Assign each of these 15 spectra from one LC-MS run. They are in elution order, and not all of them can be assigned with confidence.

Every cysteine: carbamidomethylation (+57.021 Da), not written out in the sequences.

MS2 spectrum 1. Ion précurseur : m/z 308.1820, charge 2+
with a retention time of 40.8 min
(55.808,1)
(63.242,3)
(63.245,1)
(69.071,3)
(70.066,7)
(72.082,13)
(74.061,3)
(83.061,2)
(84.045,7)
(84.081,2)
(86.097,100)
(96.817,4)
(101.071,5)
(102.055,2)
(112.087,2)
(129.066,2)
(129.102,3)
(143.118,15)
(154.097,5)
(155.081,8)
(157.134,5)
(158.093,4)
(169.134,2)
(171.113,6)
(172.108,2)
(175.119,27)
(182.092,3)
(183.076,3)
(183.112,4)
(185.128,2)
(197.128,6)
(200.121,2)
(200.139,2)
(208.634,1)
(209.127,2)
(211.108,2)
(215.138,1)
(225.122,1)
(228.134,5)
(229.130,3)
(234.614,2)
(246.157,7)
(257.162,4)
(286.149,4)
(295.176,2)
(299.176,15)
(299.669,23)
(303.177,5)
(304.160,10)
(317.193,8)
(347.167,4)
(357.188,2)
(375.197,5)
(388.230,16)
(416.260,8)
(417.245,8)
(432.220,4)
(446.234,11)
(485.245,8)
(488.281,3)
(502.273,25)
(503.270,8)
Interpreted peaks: no assignments
Match: unassigned
Measured neutral mass: 614.349 Da

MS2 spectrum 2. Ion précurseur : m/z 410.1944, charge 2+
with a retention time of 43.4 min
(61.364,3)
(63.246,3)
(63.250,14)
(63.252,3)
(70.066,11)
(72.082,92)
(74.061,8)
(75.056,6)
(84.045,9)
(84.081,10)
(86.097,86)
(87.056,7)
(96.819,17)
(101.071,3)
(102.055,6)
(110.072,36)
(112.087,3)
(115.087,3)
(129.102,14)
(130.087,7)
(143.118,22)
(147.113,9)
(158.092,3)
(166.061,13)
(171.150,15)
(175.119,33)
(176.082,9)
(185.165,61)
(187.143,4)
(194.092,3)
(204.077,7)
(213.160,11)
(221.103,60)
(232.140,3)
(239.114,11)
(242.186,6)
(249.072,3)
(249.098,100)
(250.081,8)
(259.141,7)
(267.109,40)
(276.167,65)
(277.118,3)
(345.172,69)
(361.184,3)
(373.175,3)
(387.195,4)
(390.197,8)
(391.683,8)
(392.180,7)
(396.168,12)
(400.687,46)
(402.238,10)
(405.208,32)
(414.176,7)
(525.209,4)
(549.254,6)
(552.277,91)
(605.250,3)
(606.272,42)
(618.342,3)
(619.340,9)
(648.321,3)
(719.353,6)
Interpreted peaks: no assignments
Match: no peptide assigned
Measured neutral mass: 818.374 Da

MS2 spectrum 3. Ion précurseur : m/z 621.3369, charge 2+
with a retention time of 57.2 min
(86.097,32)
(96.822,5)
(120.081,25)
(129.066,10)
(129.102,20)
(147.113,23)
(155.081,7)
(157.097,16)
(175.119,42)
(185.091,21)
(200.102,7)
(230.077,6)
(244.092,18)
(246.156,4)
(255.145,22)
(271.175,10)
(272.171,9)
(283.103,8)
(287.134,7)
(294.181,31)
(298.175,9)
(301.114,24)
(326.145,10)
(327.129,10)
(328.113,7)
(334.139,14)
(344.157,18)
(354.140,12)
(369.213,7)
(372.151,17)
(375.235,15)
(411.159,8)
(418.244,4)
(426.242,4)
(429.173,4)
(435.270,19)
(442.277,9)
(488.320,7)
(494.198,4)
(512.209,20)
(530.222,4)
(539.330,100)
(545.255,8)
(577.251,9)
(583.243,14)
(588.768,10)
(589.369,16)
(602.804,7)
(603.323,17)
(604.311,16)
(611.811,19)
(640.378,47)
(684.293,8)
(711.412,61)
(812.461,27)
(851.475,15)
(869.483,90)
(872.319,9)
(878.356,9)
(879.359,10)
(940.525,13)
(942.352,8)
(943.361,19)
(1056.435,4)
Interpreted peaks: no assignments
Match: no reliable match
Measured neutral mass: 1240.659 Da

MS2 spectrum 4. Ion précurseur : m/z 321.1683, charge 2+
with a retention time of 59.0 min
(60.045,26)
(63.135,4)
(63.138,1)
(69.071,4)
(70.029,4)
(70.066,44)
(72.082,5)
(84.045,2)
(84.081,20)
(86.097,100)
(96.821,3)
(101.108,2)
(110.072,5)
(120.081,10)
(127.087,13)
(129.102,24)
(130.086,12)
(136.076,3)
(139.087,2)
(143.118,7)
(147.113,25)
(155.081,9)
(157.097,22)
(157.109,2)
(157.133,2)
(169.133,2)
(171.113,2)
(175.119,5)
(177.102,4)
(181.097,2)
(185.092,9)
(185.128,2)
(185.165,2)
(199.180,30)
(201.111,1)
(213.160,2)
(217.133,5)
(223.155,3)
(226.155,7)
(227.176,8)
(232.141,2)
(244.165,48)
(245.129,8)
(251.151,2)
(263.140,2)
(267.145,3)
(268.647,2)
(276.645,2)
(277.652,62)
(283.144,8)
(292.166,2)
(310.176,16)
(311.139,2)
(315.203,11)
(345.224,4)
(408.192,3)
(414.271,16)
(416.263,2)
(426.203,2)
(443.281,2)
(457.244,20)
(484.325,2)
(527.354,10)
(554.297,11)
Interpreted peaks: no assignments
Match: no confident match
Measured neutral mass: 640.322 Da

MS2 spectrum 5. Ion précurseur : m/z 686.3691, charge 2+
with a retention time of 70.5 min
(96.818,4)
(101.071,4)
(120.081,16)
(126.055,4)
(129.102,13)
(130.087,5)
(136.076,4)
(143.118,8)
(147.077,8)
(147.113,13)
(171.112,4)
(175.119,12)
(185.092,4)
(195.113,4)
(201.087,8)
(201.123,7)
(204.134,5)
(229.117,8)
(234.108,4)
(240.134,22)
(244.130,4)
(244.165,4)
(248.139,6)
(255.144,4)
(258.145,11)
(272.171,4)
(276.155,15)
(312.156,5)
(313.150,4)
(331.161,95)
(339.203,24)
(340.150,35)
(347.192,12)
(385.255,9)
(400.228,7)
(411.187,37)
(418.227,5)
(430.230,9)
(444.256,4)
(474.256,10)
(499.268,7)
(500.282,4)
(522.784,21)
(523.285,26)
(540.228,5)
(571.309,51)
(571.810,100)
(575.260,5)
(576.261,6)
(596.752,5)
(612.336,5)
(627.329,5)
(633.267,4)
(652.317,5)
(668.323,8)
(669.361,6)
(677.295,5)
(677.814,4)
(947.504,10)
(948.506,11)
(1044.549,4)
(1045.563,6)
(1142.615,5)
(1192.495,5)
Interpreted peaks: no assignments
Match: none found
Measured neutral mass: 1370.724 Da

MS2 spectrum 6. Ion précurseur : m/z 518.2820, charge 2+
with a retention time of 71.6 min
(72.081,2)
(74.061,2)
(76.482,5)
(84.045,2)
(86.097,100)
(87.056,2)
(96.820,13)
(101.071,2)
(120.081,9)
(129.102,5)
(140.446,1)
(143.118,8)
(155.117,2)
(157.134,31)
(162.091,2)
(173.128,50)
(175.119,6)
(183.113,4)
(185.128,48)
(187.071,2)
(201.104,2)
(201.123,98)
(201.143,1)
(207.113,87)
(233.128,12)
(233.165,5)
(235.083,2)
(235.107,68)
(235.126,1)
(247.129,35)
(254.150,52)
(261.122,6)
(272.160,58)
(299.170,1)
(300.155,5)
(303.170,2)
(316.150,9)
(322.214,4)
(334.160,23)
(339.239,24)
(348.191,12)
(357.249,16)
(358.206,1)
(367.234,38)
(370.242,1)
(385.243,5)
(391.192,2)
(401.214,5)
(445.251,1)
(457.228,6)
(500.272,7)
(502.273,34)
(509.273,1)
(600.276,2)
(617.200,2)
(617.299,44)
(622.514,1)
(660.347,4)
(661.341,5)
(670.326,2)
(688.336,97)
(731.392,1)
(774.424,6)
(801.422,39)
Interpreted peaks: no assignments
Match: none found
Measured neutral mass: 1034.549 Da

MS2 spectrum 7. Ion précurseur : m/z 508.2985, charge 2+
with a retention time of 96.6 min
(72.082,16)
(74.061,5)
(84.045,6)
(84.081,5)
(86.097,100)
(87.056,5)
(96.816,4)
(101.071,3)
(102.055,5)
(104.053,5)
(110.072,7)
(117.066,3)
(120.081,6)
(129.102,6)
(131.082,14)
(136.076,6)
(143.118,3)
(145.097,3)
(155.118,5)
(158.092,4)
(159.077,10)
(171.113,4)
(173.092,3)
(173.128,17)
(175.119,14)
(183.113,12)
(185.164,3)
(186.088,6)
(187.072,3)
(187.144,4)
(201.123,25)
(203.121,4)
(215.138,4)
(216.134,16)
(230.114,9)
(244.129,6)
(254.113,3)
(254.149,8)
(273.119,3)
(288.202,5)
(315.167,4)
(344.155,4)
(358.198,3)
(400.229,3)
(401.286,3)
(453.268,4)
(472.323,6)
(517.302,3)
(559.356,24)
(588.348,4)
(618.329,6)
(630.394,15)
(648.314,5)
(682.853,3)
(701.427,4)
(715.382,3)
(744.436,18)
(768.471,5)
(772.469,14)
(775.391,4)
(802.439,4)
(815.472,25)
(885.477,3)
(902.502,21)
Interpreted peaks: 74.061 imm(T), 86.097 imm(L/I), 87.056 imm(N), 143.118 internal GL-CO, 158.092 y1-NH3, 171.113 internal GL, 173.128 a2, 175.119 y1, 183.113 b2-H2O, 186.088 internal AN, 187.144 internal LT-CO, 201.123 b2, 215.138 internal LT, 254.149 b3-H2O, 630.394 y6, 744.436 y7, 815.472 y8
Match: SLANGLTIAR
Match probability: 70%
Alternatives: none
Measured neutral mass: 1014.582 Da

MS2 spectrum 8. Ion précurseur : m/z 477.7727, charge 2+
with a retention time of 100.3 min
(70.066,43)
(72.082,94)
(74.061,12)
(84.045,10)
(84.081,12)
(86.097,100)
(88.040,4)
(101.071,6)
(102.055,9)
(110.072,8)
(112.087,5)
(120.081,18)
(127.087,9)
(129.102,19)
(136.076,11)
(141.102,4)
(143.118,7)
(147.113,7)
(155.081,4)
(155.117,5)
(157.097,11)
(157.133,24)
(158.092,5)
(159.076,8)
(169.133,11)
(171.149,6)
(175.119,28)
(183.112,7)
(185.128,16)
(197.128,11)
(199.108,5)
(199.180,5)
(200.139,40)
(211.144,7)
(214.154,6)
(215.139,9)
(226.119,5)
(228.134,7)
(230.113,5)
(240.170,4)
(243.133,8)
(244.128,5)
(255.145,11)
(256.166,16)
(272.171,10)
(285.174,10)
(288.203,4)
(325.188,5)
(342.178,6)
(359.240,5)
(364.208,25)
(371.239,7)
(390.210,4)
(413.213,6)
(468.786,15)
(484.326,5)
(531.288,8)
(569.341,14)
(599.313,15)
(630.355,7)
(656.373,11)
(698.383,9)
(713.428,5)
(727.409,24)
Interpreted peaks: no assignments
Match: none found
Measured neutral mass: 953.531 Da

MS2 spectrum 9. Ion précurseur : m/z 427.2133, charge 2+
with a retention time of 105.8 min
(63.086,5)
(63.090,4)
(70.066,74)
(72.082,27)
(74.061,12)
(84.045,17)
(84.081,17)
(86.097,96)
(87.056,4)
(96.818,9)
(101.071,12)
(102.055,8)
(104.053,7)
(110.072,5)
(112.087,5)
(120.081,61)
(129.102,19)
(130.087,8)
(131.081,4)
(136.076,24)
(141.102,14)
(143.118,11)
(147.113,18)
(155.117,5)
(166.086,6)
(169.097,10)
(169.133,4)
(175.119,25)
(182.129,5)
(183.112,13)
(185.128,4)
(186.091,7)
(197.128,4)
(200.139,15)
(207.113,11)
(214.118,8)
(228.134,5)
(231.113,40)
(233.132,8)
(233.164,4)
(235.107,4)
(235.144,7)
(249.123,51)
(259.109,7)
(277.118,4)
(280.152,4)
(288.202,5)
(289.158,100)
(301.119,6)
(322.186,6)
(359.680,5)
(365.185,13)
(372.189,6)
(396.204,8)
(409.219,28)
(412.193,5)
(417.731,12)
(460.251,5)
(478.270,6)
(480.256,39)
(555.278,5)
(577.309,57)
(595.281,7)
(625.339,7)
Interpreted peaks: no assignments
Match: no confident match
Measured neutral mass: 852.412 Da

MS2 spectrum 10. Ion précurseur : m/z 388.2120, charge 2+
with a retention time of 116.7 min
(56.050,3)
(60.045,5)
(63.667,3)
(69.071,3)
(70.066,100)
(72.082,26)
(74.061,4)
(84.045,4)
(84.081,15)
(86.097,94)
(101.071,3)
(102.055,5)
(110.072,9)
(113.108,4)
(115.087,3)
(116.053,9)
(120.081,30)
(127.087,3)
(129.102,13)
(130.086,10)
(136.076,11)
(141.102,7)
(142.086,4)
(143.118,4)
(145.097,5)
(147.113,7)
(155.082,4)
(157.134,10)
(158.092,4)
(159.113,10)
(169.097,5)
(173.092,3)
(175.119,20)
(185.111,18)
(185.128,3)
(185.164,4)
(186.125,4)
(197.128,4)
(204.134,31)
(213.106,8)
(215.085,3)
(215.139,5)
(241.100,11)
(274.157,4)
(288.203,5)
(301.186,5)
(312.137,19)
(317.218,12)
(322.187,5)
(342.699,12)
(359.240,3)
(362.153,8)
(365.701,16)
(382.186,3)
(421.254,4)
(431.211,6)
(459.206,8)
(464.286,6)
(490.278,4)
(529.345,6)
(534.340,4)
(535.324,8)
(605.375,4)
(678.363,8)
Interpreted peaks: no assignments
Match: no confident match
Measured neutral mass: 774.409 Da

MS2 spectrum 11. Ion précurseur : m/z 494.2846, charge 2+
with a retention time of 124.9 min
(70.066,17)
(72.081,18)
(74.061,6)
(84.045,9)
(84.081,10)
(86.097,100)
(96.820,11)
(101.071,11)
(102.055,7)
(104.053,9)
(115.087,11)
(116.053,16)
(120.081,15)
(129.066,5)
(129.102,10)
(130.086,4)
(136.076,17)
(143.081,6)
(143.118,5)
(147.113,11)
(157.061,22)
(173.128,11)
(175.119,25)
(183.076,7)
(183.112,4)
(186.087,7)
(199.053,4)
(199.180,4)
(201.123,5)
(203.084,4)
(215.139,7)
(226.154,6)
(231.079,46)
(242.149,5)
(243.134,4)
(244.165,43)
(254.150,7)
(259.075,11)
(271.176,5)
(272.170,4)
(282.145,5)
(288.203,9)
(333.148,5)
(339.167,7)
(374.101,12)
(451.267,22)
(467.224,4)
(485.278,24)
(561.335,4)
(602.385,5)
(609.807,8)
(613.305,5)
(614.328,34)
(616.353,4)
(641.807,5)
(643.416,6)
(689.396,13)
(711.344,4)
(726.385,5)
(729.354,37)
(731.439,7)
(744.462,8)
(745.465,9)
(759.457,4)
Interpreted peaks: no assignments
Match: not identified
Measured neutral mass: 986.555 Da

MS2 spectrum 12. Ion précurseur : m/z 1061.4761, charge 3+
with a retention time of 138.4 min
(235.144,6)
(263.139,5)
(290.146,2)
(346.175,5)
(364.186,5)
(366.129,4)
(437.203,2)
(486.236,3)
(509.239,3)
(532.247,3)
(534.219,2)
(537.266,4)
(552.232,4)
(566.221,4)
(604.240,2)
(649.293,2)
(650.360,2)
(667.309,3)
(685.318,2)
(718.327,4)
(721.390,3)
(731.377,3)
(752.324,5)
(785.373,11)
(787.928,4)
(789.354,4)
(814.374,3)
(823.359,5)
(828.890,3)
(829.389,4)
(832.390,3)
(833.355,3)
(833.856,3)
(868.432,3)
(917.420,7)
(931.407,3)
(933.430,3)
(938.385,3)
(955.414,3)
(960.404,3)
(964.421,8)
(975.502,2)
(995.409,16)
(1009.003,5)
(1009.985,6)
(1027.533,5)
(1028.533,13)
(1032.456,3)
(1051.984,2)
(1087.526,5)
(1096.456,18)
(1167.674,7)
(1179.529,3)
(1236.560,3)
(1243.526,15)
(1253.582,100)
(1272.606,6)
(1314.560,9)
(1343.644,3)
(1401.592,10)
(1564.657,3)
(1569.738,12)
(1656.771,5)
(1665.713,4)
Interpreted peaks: no assignments
Match: none found
Measured neutral mass: 3181.406 Da

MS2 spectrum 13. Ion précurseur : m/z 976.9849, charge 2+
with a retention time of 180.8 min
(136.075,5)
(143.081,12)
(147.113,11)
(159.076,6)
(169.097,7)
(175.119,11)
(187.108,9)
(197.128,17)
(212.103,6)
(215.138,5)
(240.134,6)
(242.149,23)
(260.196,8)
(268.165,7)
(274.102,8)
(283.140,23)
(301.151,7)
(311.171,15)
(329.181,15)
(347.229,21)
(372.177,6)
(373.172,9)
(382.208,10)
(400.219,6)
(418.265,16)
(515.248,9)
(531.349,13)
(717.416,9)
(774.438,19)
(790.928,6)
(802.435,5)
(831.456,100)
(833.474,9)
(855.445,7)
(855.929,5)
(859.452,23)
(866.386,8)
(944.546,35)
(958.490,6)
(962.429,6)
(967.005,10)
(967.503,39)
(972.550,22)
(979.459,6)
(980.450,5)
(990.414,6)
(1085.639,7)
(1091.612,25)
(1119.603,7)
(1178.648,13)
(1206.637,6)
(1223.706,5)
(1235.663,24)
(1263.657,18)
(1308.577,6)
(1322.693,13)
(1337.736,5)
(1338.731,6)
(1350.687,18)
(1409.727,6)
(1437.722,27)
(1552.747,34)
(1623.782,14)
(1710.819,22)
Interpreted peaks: no assignments
Match: no confident match
Measured neutral mass: 1951.955 Da

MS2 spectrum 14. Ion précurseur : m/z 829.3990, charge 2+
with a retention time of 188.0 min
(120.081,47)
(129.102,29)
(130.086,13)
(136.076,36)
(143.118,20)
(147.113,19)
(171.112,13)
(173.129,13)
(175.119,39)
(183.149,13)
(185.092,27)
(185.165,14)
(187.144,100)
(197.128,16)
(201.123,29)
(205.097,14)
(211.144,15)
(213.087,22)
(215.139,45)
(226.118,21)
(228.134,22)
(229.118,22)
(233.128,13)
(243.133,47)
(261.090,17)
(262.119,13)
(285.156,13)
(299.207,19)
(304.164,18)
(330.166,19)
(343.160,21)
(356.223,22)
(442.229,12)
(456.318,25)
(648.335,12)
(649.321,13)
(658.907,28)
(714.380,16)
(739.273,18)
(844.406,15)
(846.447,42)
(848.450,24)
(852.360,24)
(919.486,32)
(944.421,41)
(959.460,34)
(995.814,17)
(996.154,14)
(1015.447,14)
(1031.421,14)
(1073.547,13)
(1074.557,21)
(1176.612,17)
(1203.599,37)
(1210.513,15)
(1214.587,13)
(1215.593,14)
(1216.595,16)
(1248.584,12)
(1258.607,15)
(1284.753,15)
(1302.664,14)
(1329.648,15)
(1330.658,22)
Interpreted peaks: no assignments
Match: unassigned
Measured neutral mass: 1656.783 Da

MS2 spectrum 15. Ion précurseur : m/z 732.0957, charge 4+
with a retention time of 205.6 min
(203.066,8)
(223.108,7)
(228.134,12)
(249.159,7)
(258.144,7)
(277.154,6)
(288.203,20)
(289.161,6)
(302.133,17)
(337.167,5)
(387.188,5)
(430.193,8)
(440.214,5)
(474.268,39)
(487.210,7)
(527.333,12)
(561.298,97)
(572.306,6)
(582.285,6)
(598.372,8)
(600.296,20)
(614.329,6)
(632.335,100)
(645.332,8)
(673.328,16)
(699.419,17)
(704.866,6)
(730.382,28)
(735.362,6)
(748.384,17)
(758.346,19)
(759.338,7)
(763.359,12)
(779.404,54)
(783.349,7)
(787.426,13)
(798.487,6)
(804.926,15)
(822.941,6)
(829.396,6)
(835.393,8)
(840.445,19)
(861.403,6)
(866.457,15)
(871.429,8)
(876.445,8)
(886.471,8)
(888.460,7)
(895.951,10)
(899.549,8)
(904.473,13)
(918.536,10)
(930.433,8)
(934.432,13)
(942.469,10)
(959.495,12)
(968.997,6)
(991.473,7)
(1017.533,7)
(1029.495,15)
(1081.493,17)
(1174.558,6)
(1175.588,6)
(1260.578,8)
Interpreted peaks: no assignments
Match: no peptide assigned
Measured neutral mass: 2924.354 Da

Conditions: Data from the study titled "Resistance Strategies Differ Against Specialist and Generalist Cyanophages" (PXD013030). Conditions of this sample: organism: Synechococcus; treatment: uninfected. The digest was prepared with trypsin. Fragment spectra were generated by HCD and measured on Q Exactive.